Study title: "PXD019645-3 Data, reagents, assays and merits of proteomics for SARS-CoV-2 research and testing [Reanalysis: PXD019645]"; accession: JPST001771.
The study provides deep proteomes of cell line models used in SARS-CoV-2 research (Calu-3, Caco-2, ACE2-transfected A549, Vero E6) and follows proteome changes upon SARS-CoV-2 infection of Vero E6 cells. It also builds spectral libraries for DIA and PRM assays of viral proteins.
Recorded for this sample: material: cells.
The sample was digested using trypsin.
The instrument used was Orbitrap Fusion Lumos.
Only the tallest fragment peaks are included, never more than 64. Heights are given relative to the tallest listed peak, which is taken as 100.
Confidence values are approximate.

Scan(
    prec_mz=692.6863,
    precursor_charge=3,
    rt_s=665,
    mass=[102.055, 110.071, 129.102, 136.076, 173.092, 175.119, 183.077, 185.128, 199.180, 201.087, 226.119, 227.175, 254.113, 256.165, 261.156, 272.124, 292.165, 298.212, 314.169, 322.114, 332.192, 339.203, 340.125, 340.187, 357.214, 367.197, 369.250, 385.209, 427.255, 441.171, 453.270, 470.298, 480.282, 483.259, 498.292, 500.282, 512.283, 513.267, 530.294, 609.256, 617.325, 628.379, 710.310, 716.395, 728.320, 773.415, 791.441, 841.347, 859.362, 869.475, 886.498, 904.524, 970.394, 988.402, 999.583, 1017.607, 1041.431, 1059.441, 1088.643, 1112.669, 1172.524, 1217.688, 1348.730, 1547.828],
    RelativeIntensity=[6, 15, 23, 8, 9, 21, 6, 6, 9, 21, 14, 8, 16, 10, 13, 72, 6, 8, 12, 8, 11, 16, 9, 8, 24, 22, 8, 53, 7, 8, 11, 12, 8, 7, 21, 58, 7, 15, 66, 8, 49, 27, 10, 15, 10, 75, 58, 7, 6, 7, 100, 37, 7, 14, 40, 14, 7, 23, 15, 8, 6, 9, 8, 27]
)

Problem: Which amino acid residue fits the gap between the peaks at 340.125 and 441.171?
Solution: They sit 101.046 apart, and that matches threonine (T) (residue mass 101.048).

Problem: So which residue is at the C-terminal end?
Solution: Arginine [R].

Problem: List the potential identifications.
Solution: DSHTSVTMEALLYKPIDR
Est. probability: 99%

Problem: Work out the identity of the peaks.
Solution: 102.06 immonium E, 110.07 immonium H, 136.08 immonium Y, 173.09 internal-EA-28, 175.12 y1, 183.08 internal-EA-18, 185.13 internal-AL, 199.18 internal-LL-28, 201.09 internal-EA, 227.18 internal-LL, 292.17 internal-YK, 298.21 internal-ALL, 314.17 internal-EAL, 322.11 b3-18, 340.13 b3, 427.26 internal-EALL, 441.17 b4, 483.26 y4-17, 500.28 y4, 628.38 y5, 710.31 b7-18, 728.32 b7, 791.44 y6, 841.35 b8-18, 859.36 b8, 904.52 y7, 970.39 b9-18, 988.40 b9, 1017.61 y8, 1041.43 b10-18, 1059.44 b10, 1088.64 y9, 1172.52 b11, 1217.69 y10, 1348.73 y11

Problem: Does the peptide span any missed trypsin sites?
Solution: It has none.

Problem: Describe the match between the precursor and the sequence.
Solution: Error in ppm: +0.6 (calculated m/z 692.6859).

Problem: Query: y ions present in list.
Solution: y1, y4, y5, y6, y7, y8, y9, y10 and y11.

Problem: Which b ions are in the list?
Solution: b3, b4, b7, b8, b9, b10 and b11.